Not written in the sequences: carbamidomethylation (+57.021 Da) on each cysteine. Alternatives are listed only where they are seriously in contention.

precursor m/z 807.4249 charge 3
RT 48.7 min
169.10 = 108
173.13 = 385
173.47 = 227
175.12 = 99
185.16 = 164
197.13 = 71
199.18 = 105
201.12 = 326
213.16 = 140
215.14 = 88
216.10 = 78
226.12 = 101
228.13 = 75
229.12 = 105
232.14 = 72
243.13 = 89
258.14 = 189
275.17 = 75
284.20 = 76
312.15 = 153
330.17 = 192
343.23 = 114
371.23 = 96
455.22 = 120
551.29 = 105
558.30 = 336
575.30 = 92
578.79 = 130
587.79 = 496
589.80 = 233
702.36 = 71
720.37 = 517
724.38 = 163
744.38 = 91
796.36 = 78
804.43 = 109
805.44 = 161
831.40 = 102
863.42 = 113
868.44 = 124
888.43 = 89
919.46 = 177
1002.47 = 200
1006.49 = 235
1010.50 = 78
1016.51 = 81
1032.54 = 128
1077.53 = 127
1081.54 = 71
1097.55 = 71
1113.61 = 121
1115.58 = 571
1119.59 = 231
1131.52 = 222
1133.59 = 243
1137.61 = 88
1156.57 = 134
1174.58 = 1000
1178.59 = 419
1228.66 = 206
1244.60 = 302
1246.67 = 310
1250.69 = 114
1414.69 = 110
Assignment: VNTVHGPVDLTIPAGTQPNTNFK
Estimated probability: 0.90
Lower-ranked matches: nothing close
Precursor error: +1.4 ppm
Explained intensity: 58%
Bond coverage: 9 of 22
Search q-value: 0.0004
Order taken from the database: V1-H5, G6-V8, G15-Q17, P18-K23
Fragment assignments: 1174.58 = y11, 1115.58 = b11-H2O, 720.37 = y6, 587.79 = y11^2, 173.13 = int. TV-CO, 558.30 = b11-H2O^2, 201.12 = int. TV, 1246.67 = b12, 1133.59 = b11, 1006.49 = y9, 1228.66 = b12-H2O, 330.17 = int. DLT, 919.46 = b9, 312.15 = int. PVD, 1156.57 = y11-H2O, 578.79 = y11-H2O^2, 1032.54 = b10, 1077.53 = y10, 455.22 = int. PAGTQ, 804.43 = b8, 169.10 = int. PA, 551.29 = b5, 229.12 = int. DL, 831.40 = y7-NH3, 226.12 = int. QP, 215.14 = int. LT, 216.10 = int. NT, 197.13 = int. PV, 702.36 = y6-H2O

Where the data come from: Proteins were digested with trypsin. Setup: Orbitrap Fusion, HCD.